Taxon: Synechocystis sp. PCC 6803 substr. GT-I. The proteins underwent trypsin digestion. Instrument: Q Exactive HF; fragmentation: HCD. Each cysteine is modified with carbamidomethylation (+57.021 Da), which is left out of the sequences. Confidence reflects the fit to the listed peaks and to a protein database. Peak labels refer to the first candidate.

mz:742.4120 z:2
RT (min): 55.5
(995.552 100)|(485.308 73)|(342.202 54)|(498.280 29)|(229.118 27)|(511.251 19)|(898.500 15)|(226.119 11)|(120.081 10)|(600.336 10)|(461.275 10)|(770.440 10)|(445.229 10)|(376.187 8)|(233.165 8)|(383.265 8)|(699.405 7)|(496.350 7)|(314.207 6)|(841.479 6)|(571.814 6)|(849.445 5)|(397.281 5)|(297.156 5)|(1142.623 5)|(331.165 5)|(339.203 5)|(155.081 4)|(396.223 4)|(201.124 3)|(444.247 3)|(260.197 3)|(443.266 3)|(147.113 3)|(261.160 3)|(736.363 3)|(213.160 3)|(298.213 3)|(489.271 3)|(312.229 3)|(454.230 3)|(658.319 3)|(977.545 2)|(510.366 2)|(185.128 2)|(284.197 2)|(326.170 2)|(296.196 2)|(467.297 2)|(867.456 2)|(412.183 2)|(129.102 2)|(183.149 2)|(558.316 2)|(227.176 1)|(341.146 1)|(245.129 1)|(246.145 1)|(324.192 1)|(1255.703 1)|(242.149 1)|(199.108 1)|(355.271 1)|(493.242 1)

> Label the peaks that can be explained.
- 147.113: y1 +K
- 260.197: y2 +L
- 485.308: y4 +PQ
- 600.336: y5 +D
- 699.405: y6 +V
- 770.440: y7 +A
- 841.479: y8 +A
- 898.500: y9 +G
- 995.552: y10 +P
- 498.280: y10 2+
- 1142.623: y11 +F
- 571.814: y11 2+
- 1255.703: y12 +L
- 229.118: b2 +LD
- 342.202: b3 +L
- 489.271: b4 +F
- 129.102: y1-H2O
- 467.297: y4-H2O
- 977.545: y10-H2O
- 324.192: b3-H2O
- 201.124: a2
- 314.207: a3
- 461.275: a4
- 155.081: int PG
- 226.119: int PQ
- 233.165: int LF-CO
- 242.149: int QL
- 245.129: int FP
- 261.160: int LF
- 297.156: int PGAA
- 339.203: int PQL
- 341.146: int DPQ
- 376.187: int DLF
- 396.223: int PGAAV
- 454.230: int DPQL
- 511.251: int PGAAVD
- 120.081: imm F

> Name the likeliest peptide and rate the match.
- LDLFPGAAVDPQLK (high)

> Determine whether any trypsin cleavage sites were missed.
Missed cleavages: none.

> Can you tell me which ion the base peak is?
The identity of the m/z 995.552 peak is y10: the last 10 residues (PGAAVDPQLK), charge 1+.

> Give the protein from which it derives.
Methylenetetrahydrofolate reductase (slr2141, P73677), residues 195 to 208.

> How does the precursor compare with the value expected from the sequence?
Error +0.8 ppm vs. calculated m/z 742.4114.